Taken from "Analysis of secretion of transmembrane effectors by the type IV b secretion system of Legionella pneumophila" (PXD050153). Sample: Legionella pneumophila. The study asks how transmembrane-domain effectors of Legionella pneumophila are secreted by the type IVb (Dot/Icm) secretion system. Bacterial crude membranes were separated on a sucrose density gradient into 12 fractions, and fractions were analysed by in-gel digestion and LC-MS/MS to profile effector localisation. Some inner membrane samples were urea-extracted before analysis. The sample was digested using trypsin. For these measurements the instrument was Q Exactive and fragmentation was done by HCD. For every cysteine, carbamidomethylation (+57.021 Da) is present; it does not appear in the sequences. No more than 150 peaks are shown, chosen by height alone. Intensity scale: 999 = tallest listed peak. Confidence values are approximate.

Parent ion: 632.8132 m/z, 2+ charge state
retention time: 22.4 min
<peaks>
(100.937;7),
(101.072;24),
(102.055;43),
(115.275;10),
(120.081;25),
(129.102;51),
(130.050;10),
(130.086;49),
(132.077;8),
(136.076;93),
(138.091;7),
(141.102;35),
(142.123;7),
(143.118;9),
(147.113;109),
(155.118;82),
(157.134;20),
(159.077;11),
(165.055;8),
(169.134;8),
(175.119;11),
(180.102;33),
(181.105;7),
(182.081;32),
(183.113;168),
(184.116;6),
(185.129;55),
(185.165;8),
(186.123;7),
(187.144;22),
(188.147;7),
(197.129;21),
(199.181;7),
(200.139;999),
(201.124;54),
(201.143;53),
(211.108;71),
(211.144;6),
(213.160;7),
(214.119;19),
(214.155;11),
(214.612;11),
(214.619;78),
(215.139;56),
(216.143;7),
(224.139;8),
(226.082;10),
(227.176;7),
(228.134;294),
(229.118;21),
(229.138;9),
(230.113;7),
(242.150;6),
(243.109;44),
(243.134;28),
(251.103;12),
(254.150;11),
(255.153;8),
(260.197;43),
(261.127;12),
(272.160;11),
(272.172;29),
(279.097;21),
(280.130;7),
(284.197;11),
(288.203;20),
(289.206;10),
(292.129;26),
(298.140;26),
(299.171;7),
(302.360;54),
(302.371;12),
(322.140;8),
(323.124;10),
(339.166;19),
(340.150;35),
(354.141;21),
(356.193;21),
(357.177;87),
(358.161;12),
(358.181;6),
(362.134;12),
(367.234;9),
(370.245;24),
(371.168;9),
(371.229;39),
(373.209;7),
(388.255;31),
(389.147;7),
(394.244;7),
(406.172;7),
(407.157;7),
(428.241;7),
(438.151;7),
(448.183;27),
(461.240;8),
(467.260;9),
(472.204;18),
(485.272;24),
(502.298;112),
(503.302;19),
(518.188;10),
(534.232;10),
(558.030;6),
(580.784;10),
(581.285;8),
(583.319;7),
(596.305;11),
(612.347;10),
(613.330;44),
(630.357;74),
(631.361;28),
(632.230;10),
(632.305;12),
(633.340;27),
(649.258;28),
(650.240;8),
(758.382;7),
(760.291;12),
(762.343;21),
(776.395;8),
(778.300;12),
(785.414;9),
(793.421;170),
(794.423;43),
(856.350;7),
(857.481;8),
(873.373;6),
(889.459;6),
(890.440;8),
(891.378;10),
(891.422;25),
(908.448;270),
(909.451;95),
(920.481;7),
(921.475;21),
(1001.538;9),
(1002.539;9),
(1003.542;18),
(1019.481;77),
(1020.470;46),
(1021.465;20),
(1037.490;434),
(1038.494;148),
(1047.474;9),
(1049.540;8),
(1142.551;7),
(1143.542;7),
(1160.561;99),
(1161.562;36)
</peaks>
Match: NLEDYQNQLK
Confidence: almost certain
PTMs: none; Formula: C54H85N15O20; Error: +1.8 ppm; Backbone bonds with an ion: 8 of 9; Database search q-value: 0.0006; Measured neutral mass: 1263.612 Da; Residues the ladder does not order: N1-L2
Ion assignments: imm Q 101.072 | imm E 102.055 | y1-H2O 129.102 | y1-NH3 130.086 | imm Y 136.076 | y1 147.113 | a2 200.139 | a2 isotope 201.143 | b2-NH3 211.108 | internal-QL-CO 214.155 | internal-LE-CO 215.139 | internal-LE-CO isotope 216.143 | b2 228.134 | b2 isotope 229.138 | internal-QL 242.150 | internal-QN 243.109 | internal-LE 243.134 | internal-DY-CO 251.103 | y2 260.197 | internal-DY 279.097 | internal-YQ 292.129 | b3-H2O 339.166 | b3-NH3 340.150 | internal-NQL 356.193 | b3 357.177 | internal-LED 358.161 | b3 isotope 358.181 | y3-H2O 370.245 | internal-QNQ 371.168 | y3-NH3 371.229 | y3 388.255 | internal-YQN 406.172 | internal-DYQ 407.157 | b4 472.204 | y4-NH3 485.272 | y4 502.298 | y4 isotope 503.302 | internal-YQNQ 534.232 | y5-NH3 613.330 | y5 630.357 | y5 isotope 631.361 | y6-NH3 776.395 | y6 793.421 | y6 isotope 794.423 | y7-H2O 890.440 | y7-NH3 891.422 | y7 908.448 | y7 isotope 909.451 | y8-H2O 1019.481 | y8-NH3 1020.470 | y8-NH3 isotope 1021.465 | y8 1037.490 | y8 isotope 1038.494